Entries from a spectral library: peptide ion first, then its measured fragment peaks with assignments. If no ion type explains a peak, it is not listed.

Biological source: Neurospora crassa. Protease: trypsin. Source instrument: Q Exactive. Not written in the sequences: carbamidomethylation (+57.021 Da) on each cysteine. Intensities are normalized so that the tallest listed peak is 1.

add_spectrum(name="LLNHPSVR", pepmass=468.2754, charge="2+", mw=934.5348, peaks={458.273: (1.00, "y4"), 110.072: (0.60, "imm(H)"), 709.375: (0.35, "y6"), 175.120: (0.32, "y1"), 199.181: (0.30, "a2"), 595.330: (0.24, "y5"), 252.110: (0.20, "internal NH"), 227.175: (0.16, "b2"), 403.220: (0.10, "y7-NH3++"), 441.248: (0.10, "y4-NH3"), 298.170: (0.09, "y5++"), 692.344: (0.08, "y6-NH3"), 355.193: (0.07, "y6++"), 224.114: (0.07, "internal NH-CO"), 235.121: (0.05, "internal HP"), 361.221: (0.04, "y3"), 158.093: (0.03, "y1-NH3"), 822.449: (0.03, "y7"), 459.765: (0.03, "p-NH3++"), 346.678: (0.03, "y6-NH3++"), 411.733: (0.03, "y7++"), 289.164: (0.03, "y5-H2O++"), 112.088: (0.03, "imm(R-NH3)"), 167.083: (0.03, "internal PS-H2O"), 440.264: (0.02, "y4-H2O"), 185.093: (0.02, "internal PS"), 187.108: (0.02, "internal SV"), 274.188: (0.02, "y2"), 228.137: (0.02, "internal LN"), 257.162: (0.02, "y2-NH3")})
Estimated confidence: high, 99%

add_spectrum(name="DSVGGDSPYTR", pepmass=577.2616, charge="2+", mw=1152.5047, peaks={852.387: (1.00, "y8"), 623.317: (0.65, "y5"), 175.119: (0.33, "y1"), 129.103: (0.27, "internal VG-CO"), 536.284: (0.22, "y4"), 203.066: (0.18, "b2"), 284.125: (0.16, "b3-H2O"), 175.072: (0.15, "a2"), 795.362: (0.11, "y7"), 187.109: (0.11, "internal SV"), 136.076: (0.05, "imm(Y)"), 214.119: (0.05, "internal VGG"), 185.056: (0.05, "b2-H2O"), 952.459: (0.05, "y9 isotope"), 157.098: (0.04, "internal VG"), 951.449: (0.04, "y9"), 158.093: (0.04, "y1-NH3"), 169.098: (0.03, "internal SV-H2O"), 329.146: (0.03, "internal VGGD"), 185.094: (0.03, "internal SP"), 519.261: (0.03, "y4-NH3"), 112.088: (0.03, "imm(R-NH3)")})
Estimated confidence: high, 99%

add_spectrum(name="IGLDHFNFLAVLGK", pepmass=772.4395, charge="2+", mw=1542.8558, peaks={204.135: (1.00, "y2"), 129.103: (0.79, "y1-H2O"), 120.081: (0.73, "imm(F)"), 317.219: (0.55, "y3"), 147.113: (0.49, "y1"), 110.072: (0.40, "imm(H)"), 944.465: (0.37, "b8"), 1128.588: (0.37, "b10"), 130.087: (0.30, "y1-NH3"), 186.124: (0.27, "y2-H2O"), 1057.547: (0.16, "b9"), 171.113: (0.16, "b2"), 143.118: (0.14, "a2"), 416.288: (0.13, "y4"), 683.352: (0.13, "b6"), 508.291: (0.12, "a5"), 1227.663: (0.11, "b11"), 423.198: (0.11, "internal GLDH"), 253.094: (0.11, "internal DH"), 487.323: (0.10, "y5"), 201.124: (0.10, "internal LD-CO"), 916.470: (0.10, "a8"), 536.285: (0.10, "b5"), 187.109: (0.09, "y2-NH3"), 797.394: (0.09, "b7"), 185.129: (0.09, "internal LA"), 927.446: (0.09, "b8-NH3"), 1008.587: (0.08, "y9"), 229.118: (0.08, "internal LD"), 573.330: (0.07, "y10++"), 655.359: (0.07, "a6")})
Estimated confidence: high, 99%

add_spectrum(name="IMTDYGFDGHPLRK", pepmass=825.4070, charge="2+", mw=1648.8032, peaks={217.137: (1.00, "a2"), 707.434: (0.87, "y6"), 513.352: (0.81, "y4"), 129.103: (0.51, "y1-H2O"), 245.132: (0.45, "b2"), 1026.554: (0.42, "y9"), 136.076: (0.42, "imm(Y)"), 110.072: (0.32, "imm(H)"), 822.453: (0.24, "y7"), 595.308: (0.23, "y10++"), 1189.601: (0.21, "y10"), 120.081: (0.19, "imm(F)"), 1405.668: (0.18, "y12"), 217.083: (0.17, "internal TD"), 348.123: (0.16, "internal MTD"), 104.054: (0.15, "imm(M)"), 147.113: (0.15, "y1"), 969.524: (0.15, "y8"), 330.111: (0.14, "internal MTD-H2O"), 496.326: (0.09, "y4-NH3"), 233.095: (0.08, "internal MT"), 513.777: (0.08, "y9++"), 367.246: (0.07, "internal PLR"), 303.213: (0.07, "y2"), 346.177: (0.06, "b3"), 650.400: (0.06, "y5"), 130.087: (0.05, "y1-NH3")})
Estimated confidence: high, 99%